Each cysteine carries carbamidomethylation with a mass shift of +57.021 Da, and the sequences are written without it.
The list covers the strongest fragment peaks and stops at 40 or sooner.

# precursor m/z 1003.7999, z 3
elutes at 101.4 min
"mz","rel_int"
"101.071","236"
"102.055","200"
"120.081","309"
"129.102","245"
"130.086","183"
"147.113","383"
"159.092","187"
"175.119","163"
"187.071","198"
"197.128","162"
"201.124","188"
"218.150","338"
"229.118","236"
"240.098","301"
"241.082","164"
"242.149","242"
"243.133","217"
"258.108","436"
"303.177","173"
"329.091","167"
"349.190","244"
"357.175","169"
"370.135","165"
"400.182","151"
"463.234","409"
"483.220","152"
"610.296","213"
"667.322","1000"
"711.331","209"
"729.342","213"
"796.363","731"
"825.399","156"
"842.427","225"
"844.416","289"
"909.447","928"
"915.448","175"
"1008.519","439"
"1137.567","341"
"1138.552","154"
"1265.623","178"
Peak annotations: 667.322: y6 | 909.447: y8 | 796.363: y7 | 1008.519: y9 | 258.108: int EQ | 463.234: y4 | 147.113: y1 | 1137.567: y10 | 218.150: y2 | 120.081: immonium F | 240.098: int EQ-H2O | 129.102: y1-H2O | 349.190: y3 | 242.149: int QL | 101.071: immonium Q | 229.118: b2 | 842.427: b8 | 243.133: int LE | 729.342: b7 | 610.296: y5 | 711.331: b7-H2O | 102.055: immonium E | 187.071: int GE | 201.124: a2 | 130.086: y1-NH3 | 1265.623: y11 | 357.175: int QEV | 825.399: b8-NH3 | 400.182: int LN(deam)GN
ID: LDLN(deam)GNTLGEEGCEQLQEVLEGFNMAK, probable, 85%; or LDLNGN(deam)TLGEEGCEQLQEVLEGFNMAK, outside chance, 15%
The peaks do not settle the modification site.
Modified residues: deamidation on N4 | Molecular formula: C126H201N33O48S2 | Calculated monoisotopic mass: 3008.3743 Da | Protein match: Ran GTPase-activating protein 1 (RANGAP1, P46060) | Precursor neutral mass: 3008.378 Da

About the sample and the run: Organism: Homo sapiens. The protein sample was treated with trypsin for digestion. Precursors were fragmented using HCD.